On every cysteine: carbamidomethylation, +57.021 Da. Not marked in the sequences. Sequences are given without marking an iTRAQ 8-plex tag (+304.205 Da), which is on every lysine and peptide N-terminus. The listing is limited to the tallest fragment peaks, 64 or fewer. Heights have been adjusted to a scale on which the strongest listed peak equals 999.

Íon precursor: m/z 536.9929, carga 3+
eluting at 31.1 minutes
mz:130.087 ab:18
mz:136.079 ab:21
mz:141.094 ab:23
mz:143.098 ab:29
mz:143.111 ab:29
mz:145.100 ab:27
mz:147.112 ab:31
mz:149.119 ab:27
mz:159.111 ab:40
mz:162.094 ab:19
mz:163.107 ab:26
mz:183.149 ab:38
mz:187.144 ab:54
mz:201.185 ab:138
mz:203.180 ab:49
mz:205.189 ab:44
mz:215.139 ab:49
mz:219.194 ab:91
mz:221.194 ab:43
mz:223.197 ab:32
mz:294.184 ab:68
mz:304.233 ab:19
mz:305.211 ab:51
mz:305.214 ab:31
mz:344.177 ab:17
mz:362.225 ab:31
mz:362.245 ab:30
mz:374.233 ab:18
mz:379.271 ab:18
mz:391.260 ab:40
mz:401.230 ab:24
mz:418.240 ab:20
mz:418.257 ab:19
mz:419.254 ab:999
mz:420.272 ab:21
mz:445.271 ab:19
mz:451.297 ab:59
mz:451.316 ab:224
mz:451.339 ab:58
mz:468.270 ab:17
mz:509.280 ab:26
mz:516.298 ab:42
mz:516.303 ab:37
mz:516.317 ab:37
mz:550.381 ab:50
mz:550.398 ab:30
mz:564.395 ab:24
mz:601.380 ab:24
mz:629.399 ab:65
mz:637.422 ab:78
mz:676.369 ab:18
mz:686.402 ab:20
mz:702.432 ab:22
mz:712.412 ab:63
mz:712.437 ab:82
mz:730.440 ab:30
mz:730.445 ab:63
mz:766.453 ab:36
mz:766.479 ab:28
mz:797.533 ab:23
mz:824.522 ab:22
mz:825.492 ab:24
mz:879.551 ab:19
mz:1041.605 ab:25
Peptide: NPLTLESVK [99%]
Modified residues: only the fixed ones
Formula: C58[13C]14H125N17[15N]2O21
Bonds covered: 8 of 8
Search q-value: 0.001
Order not shown by the fragments: none
Annotated peaks:
- 187.144: LT-CO internal
- 215.139: LT internal
- 305.211: whole tag
- 391.260: a1
- 419.254: b1
- 451.316: y1
- 516.303: b2
- 550.381: y2
- 629.399: b3
- 637.422: y3
- 712.437: b4-H2O
- 730.440: b4
- 766.453: y4
- 879.551: y5
- 1041.605: b7-H2O

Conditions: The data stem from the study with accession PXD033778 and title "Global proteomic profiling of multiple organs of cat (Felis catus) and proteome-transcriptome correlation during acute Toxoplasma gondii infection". Taxonomy: Felis catus. Recorded for this sample: time: 7 days post-infection. enzyme=trypsin. Instrument = TripleTOF 5600.